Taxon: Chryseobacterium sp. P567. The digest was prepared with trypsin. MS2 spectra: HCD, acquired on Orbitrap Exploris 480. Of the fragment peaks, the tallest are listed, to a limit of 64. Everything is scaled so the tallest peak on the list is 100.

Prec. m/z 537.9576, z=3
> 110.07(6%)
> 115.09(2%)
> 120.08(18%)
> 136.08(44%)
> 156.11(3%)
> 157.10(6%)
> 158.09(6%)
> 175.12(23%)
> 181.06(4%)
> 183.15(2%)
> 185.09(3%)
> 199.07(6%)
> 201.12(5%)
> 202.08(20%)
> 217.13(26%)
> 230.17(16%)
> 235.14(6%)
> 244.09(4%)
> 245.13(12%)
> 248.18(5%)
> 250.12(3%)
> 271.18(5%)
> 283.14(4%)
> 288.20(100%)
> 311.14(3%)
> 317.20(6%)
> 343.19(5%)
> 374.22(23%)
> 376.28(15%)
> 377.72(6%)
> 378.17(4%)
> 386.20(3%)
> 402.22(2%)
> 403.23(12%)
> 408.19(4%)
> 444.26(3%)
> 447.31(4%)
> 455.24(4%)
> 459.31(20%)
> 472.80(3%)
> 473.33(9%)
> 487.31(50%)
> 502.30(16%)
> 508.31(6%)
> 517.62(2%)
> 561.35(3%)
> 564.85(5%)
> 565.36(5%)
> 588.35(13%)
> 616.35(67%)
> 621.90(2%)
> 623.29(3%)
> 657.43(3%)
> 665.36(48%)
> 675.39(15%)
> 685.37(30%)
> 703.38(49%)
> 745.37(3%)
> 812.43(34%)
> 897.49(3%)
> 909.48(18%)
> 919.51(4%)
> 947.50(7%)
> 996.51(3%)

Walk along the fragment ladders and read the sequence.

A precursor at m/z 537.9576 with charge 3+ means a neutral mass of 1610.851 Da.

y fragments, read from the C-terminus, starting with one water and one proton (19.018):
y1 175.12: +156.10 = R
y2 288.20: +113.08 = L/I
y3 403.23: +115.03 = D
y4 502.30: +99.07 = V
y5 665.36: +163.06 = Y
y6 812.43: +147.07 = F
y7 909.48: +97.05 = P
y8 996.51: +87.03 = S
From the end of the y ladder to the whole peptide (MH+): 615.35 = an unassigned stretch

b ladder from the N-terminus, baseline proton = 1.007:
b1 317.20: +316.19 = S with the terminal +229.16
b2 374.22: +57.02 = G
b3 487.31: +113.09 = L/I
b4 616.35: +129.04 = E
b5 703.38: +87.03 = S
b7 947.50: +244.12 = possibly F + P, or L/I + M (order not shown)

The assignment is [TMT6plex]-SGIESPFYVDLR, and calculation gives its mass as 1610.851 Da. The steps do not tell L from I, so the letters chosen there are not shown by the ladders.

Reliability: 0.99
Assigned peaks:
- 288.20: y2+
- 616.35: b4+
- 487.31: b3+
- 703.38: b5+
- 665.36: y5+
- 136.08: immonium Y
- 812.43: y6+
- 685.37: b5-H2O+
- 217.13: internal PF-CO
- 374.22: b2+
- 175.12: y1+
- 459.31: a3+
- 909.48: y7+
- 120.08: immonium F
- 502.30: y4+
- 230.17: intact tag
- 675.39: a5+
- 588.35: a4+
- 403.23: y3+
- 245.13: internal PF
- 947.50: b7+
- 317.20: b1+
- 157.10: internal SP-CO
- 158.09: y1-NH3+
- 271.18: y2-NH3+
- 283.14: internal FY-CO
- 378.17: internal YVD
- 408.19: internal PFY
- 919.51: a7+
- 455.24: y7++
- 185.09: internal SP
- 996.51: y8+
- 311.14: internal FY
- 386.20: y3-NH3+